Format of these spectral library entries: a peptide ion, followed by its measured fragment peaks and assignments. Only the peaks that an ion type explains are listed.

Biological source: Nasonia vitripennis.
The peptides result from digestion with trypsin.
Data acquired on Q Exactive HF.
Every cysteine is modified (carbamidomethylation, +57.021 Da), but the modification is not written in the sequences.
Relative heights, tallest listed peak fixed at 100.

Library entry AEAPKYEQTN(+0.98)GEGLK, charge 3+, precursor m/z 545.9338
1. {129.102, 88} [y1-H2O]
2. {130.086, 20} [y1-NH3]
3. {136.075, 50} [imm Y]
4. {147.112, 39} [y1]
5. {173.092, 94} [a2]
6. {201.087, 100} [b2]
7. {226.154, 24} [internal-PK]
8. {317.217, 12} [y3]
9. {503.282, 27} [y5]
10. {618.311, 33} [y6]
11. {634.308, 19} [y11++]
12. {673.833, 17} [y12-H2O++]
13. {674.323, 13} [y12-NH3++]
14. {682.837, 43} [y12++]
15. {718.357, 39} [y13++]
16. {719.358, 40} [y7]
17. {774.372, 6} [y14-NH3++]
18. {847.410, 7} [y8]
19. {976.454, 7} [y9]
20. {1139.519, 31} [y10]
Match confidence: 0.99

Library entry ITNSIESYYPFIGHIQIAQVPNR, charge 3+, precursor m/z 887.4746
1. {187.144, 15} [a2]
2. {215.139, 29} [b2]
3. {311.171, 14} [b3-H2O]
4. {386.214, 43} [y3]
5. {398.204, 42} [b4-H2O]
6. {416.213, 25} [b4]
7. {485.284, 14} [y4]
8. {511.291, 13} [b5-H2O]
9. {684.379, 23} [y6]
10. {795.449, 100} [y14++]
11. {876.979, 42} [y15++]
12. {925.523, 43} [y8]
13. {958.513, 15} [y16++]
14. {1002.028, 36} [y17++]
15. {1002.532, 53} [y17++ isotope]
16. {1038.613, 24} [y9]
17. {1058.042, 18} [y18-NH3++]
18. {1066.555, 68} [y18++]
19. {1123.100, 18} [y19++]
20. {1175.670, 18} [y10]
21. {1232.686, 67} [y11]
22. {1345.771, 16} [y12]
23. {1589.894, 49} [y14]
Match confidence: 0.90